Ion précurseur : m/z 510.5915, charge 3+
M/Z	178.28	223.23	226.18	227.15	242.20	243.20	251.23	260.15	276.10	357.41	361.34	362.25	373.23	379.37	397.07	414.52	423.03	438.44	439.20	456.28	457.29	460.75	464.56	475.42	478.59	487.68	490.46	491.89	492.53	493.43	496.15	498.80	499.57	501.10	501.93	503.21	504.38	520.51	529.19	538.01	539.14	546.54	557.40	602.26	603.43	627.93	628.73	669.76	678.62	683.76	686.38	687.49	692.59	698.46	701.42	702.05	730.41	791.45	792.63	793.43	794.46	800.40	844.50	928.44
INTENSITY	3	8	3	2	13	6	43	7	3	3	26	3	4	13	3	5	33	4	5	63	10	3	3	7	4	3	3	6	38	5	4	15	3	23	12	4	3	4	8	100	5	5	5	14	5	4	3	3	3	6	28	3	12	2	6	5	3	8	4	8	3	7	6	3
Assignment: RLADTENKYYEK
Confidence in the match: firm
Molecular formula: C67H104N18O23 | Theoretical neutral mass: 1528.7522 Da | Mass error: +0.3 ppm | Cleavages seen: 7 of 11 | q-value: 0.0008 | Precursor neutral mass: 1528.753 Da | Stretches of unproven order: R1-D4
Annotation:
  276.10 y2
  602.26 y4
  730.41 y5
  844.50 y6
  423.03 y6++
  538.01 y8++
  456.28 b4
  557.40 b5
  686.38 b6
  800.40 b7
  928.44 b8
  627.93 b10++
  692.59 b11++
  242.20 a2
  457.29 b4 13C
  603.43 y4 13C

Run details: Species in the dataset: Bathymodiolus thermophilus and Bathymodiolus azoricus. Sample conditions: material: gill tissue. Enzymatic digestion was performed using trypsin. Expect fragment mass errors of up to 0.5 m/z.